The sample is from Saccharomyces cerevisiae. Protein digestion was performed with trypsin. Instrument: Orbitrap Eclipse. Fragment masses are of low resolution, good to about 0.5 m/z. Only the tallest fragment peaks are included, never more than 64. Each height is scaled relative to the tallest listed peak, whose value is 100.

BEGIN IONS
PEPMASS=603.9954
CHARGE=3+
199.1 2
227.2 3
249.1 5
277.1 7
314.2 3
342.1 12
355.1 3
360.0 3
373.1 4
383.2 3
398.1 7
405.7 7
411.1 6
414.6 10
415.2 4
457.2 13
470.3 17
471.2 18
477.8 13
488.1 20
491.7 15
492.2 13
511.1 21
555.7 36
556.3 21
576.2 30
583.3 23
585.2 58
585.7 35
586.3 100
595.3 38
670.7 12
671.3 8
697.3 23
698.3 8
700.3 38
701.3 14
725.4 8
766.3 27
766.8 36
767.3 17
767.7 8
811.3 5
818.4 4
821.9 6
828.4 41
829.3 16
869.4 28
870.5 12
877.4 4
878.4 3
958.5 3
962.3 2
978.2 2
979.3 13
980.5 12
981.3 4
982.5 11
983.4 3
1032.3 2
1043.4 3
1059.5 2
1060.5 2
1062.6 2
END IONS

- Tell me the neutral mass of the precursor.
  1808.964 Da. Working: subtract the proton mass 1.00728 from the m/z, then multiply by 3.

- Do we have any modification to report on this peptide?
  Negative.

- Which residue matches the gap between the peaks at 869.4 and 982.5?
  The distance between the peaks is 113.1, which fits the residue mass of leucine or isoleucine (L/I), 113.1.

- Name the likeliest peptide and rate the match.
  KIIDLDGNIQDDPVVR
Posterior probability: 99%

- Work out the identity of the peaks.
  y3 = 373.1 | y5 = 585.2 | y6 = 700.3 | y7 = 828.4 | y7(2+) = 414.6 | y8(2+) = 471.2 | b5 = 583.3 | b8 = 869.4 | b9 = 982.5 | b9(2+) = 491.7 | b10(2+) = 555.7 | b15(2+) = 818.4 | y7-NH3 = 811.3 | y4 or b4 = 470.3 | y12(2+) or b12(2+) = 670.7 | y6 iso1 = 701.3 | y7 iso1 = 829.3 | b8 iso1 = 870.5 | b9 iso1 = 983.4